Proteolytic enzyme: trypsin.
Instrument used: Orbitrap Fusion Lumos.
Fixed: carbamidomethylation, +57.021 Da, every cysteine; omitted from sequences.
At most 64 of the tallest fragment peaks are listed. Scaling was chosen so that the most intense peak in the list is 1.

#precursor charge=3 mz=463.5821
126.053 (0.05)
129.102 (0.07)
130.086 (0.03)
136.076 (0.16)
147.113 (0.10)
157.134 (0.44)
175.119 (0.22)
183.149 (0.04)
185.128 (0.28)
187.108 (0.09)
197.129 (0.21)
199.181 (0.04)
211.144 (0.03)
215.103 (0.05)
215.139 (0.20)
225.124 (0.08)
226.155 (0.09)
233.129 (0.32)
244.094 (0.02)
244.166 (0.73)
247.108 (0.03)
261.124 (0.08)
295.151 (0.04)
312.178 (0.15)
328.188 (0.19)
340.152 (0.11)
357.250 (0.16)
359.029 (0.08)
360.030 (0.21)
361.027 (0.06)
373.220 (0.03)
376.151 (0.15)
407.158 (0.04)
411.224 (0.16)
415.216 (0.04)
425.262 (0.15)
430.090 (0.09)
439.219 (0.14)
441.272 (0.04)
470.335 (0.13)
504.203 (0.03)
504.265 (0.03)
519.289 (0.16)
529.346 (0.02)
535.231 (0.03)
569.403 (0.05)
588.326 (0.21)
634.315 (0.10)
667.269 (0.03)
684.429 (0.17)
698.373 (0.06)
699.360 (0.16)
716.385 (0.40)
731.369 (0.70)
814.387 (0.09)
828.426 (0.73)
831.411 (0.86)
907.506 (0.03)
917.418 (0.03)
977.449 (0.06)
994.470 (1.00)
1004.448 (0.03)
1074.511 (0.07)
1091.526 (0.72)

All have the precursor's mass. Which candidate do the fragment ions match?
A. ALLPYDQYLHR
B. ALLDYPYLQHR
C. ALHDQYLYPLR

A, ALLPYDQYLHR. Ion matches (b and y): 9 for A, 5 for B and 2 for C.

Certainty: 0.99
Assignments: 136.076 immonium Y, 157.134 a2, 175.119 y1, 183.149 internal LP-28, 185.128 b2, 211.144 internal LP, 233.129 internal PY-28, 244.094 internal DQ, 261.124 internal PY, 295.151 y2-17, 312.178 y2, 376.151 internal PYD, 407.158 internal YDQ, 425.262 y3, 588.326 y4, 667.269 internal PYDQY, 699.360 y5-17, 716.385 y5, 814.387 y6-17, 831.411 y6, 977.449 y7-17, 994.470 y7, 1091.526 y8